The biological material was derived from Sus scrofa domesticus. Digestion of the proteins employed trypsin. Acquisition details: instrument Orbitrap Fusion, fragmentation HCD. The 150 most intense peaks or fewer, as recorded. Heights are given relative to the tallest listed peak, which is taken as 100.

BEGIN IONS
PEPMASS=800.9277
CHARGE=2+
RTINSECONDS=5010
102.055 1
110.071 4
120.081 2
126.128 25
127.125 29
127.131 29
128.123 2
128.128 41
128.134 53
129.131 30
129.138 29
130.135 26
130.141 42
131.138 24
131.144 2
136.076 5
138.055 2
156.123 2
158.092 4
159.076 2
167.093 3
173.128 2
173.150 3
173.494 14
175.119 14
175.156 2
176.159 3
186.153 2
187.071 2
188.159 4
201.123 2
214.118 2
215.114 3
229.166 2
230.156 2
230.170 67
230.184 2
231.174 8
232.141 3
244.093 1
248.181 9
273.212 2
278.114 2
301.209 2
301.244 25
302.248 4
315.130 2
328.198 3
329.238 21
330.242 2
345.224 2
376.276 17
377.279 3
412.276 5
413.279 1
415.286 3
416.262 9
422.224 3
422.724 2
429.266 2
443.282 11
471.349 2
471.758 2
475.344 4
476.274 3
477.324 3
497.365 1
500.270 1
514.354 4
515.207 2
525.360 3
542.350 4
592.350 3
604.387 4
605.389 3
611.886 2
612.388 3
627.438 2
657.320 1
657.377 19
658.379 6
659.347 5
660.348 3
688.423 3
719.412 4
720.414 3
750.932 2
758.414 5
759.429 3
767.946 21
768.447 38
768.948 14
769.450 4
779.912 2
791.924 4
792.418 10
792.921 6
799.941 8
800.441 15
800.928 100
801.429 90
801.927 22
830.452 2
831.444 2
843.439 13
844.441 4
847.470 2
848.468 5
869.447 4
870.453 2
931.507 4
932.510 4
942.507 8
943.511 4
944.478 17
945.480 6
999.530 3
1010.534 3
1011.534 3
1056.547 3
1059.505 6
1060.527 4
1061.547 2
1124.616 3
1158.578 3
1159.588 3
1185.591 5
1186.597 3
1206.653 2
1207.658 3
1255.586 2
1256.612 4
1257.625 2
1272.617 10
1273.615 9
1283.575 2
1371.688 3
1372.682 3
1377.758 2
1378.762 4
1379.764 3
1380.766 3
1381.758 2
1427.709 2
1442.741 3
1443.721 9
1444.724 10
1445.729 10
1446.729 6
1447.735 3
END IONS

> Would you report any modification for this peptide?
Yes. Present: a TMT 6/10/11-plex tag on the N-terminus and carbamidomethylation on E5.

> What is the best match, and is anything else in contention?
1. (tmt)-VNVDE(cam)VGGEALGR: 90%

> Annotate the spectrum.
imm(E)	102.055
tag reporter	126.128
tag reporter	127.125
tag reporter	127.131
tag reporter	128.123
tag reporter	128.128
tag reporter	128.134
tag reporter	129.131
tag reporter	129.138
tag reporter	130.135
tag reporter	130.141
tag reporter	131.138
tag reporter	131.144
y1-NH3	158.092
y1	175.119
internal VGG	214.118
y2-NH3	215.114
intact tag	230.170
intact tag M+1	231.174
y2	232.141
internal GGE	244.093
a1	301.244
a1 M+1	302.248
internal GGEA	315.130
y3-NH3	328.198
b1	329.238
b1 M+1	330.242
y3	345.224
a2	415.286
y4	416.262
b2	443.282
a3	514.354
internal NVDE(cam)	515.207
b3	542.350
b4	657.377
b4 M+1	658.379
y7	659.347
y7 M+1	660.348
y8	758.414
prec-H2O++	791.924
prec-NH3++	792.418
prec-NH3++ M+1	792.921
prec++	800.928
prec++ M+1	801.429
prec++ M+2	801.927
b5	843.439
b5 M+1	844.441
b6	942.507
b6 M+1	943.511
y9	944.478
y9 M+1	945.480
b7	999.530
b8	1056.547
y10	1059.505
y11	1158.578
y11 M+1	1159.588
b9	1185.591
b9 M+1	1186.597
y12-NH3	1255.586
y12	1272.617
y12 M+1	1273.615